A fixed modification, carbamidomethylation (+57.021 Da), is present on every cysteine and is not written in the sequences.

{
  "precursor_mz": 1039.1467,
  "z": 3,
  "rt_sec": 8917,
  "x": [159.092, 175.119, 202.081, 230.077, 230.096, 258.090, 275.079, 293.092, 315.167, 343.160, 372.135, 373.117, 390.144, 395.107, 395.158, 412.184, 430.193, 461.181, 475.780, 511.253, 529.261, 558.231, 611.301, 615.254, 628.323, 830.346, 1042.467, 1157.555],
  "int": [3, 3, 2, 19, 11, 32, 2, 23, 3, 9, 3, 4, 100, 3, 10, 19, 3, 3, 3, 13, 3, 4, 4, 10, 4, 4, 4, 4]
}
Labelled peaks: 159.092 [W immonium] | 202.081 [a2] | 230.077 [b2] | 230.096 [internal-PC-CO] | 258.090 [internal-PC] | 275.079 [y2-H2O] | 293.092 [y2] | 315.167 [a3] | 343.160 [b3] | 372.135 [y3-H2O] | 373.117 [y3-NH3] | 390.144 [y3] | 412.184 [b4-H2O] | 430.193 [b4] | 461.181 [y4] | 511.253 [b5-H2O] | 529.261 [b5] | 558.231 [y5] | 611.301 [b6-NH3] | 615.254 [y6] | 628.323 [b6] | 830.346 [y8]
ID: DNLSVVVDAGWITQETLCQGVTNGPAPCN
Certainty: 0.90
Modified residues: only the fixed ones | Precursor mass error: -6.5 ppm | Matched intensity: 92% | Bond coverage: 11 of 28 | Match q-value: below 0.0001 | Protein: D-xylose-binding periplasmic protein (xylF, Q5LV41) | Protein positions: 314-342 | Neutral mass: 3114.418 Da

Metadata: The study covers Alteromonas macleodii and Ruegeria pomeroyi DSS-3. Sample details: strain: DSS-3; material: cells; medium: acetate. Digestion protease: trypsin. These spectra were measured on Orbitrap Fusion.